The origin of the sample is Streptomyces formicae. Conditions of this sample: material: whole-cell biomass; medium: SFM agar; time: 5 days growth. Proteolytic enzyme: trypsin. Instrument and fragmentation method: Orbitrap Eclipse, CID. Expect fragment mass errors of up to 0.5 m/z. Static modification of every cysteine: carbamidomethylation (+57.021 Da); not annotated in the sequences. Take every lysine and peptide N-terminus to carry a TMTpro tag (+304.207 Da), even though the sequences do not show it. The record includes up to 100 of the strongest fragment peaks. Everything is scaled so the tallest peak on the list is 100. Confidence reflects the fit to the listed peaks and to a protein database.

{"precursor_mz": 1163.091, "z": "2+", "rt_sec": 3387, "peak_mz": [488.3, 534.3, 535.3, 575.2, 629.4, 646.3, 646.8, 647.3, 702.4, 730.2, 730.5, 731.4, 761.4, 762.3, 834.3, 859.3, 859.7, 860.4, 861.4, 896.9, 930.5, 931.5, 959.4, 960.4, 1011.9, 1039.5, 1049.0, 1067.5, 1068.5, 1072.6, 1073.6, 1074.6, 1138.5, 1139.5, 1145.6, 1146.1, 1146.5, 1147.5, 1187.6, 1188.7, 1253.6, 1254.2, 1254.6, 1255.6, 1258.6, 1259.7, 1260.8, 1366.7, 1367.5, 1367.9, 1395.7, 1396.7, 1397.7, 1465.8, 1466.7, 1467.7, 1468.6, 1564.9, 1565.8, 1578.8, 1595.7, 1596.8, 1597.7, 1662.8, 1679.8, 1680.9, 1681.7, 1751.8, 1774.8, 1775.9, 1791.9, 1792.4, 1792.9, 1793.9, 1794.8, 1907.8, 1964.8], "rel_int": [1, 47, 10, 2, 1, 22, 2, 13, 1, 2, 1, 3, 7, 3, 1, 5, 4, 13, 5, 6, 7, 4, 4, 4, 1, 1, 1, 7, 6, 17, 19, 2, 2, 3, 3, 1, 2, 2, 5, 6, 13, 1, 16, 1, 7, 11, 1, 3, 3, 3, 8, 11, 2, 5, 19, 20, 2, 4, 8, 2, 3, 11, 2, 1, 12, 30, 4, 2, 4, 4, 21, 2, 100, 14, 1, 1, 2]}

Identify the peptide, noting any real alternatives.
GGDPVEAHADLVVDASGQQR - firm, 99%

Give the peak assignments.
488.3 (y4); 575.2 (y5); 646.3 (y6); 761.4 (y7); 860.4 (y8); 959.4 (y9); 1072.6 (y10); 1187.6 (y11); 1258.6 (y12); 1395.7 (y13); 1466.7 (y14); 1595.7 (y15); 1791.9 (y17); 534.3 (b3); 859.3 (b6); 930.5 (b7); 1067.5 (b8); 1138.5 (b9); 1253.6 (b10); 1366.7 (b11); 1465.8 (b12); 1564.9 (b13); 1679.8 (b14); 1578.8 (y15-NH3); 1774.8 (y17-NH3); 535.3 (b3 M+1); 762.3 (y7 M+1); 861.4 (y8 M+1); 931.5 (b7 M+1); 1367.5 (b11 M+1); 1467.7 (y14 M+1); 1775.9 (y17-NH3 M+1)

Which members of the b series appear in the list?
b3, b6, b7, b8, b9, b10, b11, b12, b13 and b14.

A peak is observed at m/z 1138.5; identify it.
The ion observed at m/z 1138.5 is b9. It represents the first 9 residues (GGDPVEAHA), charge 1+.

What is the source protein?
FAD-binding protein (KY5_6674, A0A291QJE3), residues 150 to 169.